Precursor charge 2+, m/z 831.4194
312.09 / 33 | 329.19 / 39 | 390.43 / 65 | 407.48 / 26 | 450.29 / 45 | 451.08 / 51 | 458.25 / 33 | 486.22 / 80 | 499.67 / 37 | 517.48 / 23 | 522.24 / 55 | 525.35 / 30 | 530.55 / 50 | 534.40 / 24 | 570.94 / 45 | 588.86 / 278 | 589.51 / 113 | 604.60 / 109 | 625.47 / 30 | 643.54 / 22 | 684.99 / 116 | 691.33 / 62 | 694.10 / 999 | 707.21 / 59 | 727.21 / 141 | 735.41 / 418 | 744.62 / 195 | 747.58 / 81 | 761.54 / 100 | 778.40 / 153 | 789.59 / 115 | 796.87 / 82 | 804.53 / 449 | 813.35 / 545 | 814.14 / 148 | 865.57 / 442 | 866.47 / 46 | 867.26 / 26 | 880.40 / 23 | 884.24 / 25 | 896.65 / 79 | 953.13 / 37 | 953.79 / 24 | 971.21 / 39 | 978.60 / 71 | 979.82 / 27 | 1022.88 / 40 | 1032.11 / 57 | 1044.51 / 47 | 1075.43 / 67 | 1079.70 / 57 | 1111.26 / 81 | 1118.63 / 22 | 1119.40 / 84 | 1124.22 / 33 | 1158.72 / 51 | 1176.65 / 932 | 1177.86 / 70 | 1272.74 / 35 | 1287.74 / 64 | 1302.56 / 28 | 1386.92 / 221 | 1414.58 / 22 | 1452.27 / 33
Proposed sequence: SSTPLPTISSSAE[Methyl]NTR - 0.90
Mods: methylation on E13
Calculated monoisotopic mass: 1660.8268 Da
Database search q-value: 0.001
Organism: Homo sapiens
Measured neutral mass: 1660.824 Da
Interpreted peaks:
m/z 694.10: y13 2+
m/z 1176.65: y11
m/z 865.57: y8
m/z 735.41: y14-H2O 2+
m/z 588.86: y11 2+
m/z 1386.92: y13 or b14
m/z 744.62: y14 2+
m/z 778.40: y7
m/z 684.99: y13-H2O 2+
m/z 604.60: y5
m/z 761.54: y7-NH3
m/z 486.22: b5
m/z 978.60: y9
m/z 390.43: y3
m/z 691.33: y6
m/z 1079.70: y10
m/z 1158.72: y11-H2O
m/z 458.25: a5

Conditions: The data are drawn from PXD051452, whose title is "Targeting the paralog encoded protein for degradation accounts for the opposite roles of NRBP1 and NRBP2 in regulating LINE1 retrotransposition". Organism: Homo sapiens. Sample details: strain: MCF-7; material: cells; extract: immunoprecipitate, in-gel trypsin digest. Proteins were cut into peptides with trypsin. Fragment m/z values are accurate only to about 0.5.